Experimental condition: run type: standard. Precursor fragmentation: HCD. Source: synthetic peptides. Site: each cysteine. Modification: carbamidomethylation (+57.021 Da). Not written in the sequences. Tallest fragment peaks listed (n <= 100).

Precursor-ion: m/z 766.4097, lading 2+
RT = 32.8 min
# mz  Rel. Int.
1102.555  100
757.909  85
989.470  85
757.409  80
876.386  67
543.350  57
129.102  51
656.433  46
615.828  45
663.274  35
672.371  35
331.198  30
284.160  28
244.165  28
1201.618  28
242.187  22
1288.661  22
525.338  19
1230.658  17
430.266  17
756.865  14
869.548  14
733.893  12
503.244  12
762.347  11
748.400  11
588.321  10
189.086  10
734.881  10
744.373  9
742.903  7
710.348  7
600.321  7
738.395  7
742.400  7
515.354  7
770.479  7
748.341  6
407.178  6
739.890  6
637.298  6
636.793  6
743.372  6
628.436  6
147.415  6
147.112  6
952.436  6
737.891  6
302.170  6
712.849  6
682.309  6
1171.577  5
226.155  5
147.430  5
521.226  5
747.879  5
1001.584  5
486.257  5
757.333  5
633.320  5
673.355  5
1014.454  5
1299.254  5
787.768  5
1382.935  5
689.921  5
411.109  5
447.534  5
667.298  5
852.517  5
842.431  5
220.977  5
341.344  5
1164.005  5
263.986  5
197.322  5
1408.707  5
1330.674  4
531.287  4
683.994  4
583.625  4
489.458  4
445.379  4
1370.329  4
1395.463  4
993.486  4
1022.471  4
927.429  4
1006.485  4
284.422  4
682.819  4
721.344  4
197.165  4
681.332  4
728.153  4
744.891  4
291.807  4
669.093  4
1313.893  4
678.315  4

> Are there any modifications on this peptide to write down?
No reportable modification.

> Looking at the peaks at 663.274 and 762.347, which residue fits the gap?
They sit 99.073 apart, and that matches valine (V) (residue mass 99.068).

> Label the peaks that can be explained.
147.112 [y1 +K]; 244.165 [y2 +P]; 331.198 [y3 +S]; 503.244 [y5 +GD]; 663.274 [y6 +C]; 762.347 [y7 +V]; 876.386 [y8 +N]; 989.470 [y9 +I]; 1102.555 [y10 +L]; 1230.658 [y11 +K]; 615.828 [y11++]; 672.371 [y12++ +L]; 189.086 [b2 +ST]; 302.170 [b3 +L]; 430.266 [b4 +K]; 543.350 [b5 +L]; 656.433 [b6 +I]; 770.479 [b7 +N]; 869.548 [b8 +V]; 1201.618 [b11 +CGD]; 1288.661 [b12 +S]; 129.102 [y1-H2O]; 226.155 [y2-H2O]; 284.160 [b3-H2O]; 525.338 [b5-H2O]; 852.517 [b8-NH3]; 515.354 [a5]; 628.436 [a6]; 757.409 [parent-H2O++]; 242.187 [internal-LK]; 757.909 [parent-H2O++ M+1]

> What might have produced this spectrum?
STLKLINVCGDSPK, probability 99%

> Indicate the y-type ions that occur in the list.
y1, y2, y3, y5, y6, y7, y8, y9, y10, y11 and y12.

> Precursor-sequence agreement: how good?
Computed m/z 766.4111, giving -1.8 ppm error.

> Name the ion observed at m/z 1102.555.
m/z 1102.555 represents y10, namely the last 10 residues (LINVCGDSPK), charge 1+.

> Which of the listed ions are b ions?
b2, b3, b4, b5, b6, b7, b8, b11 and b12.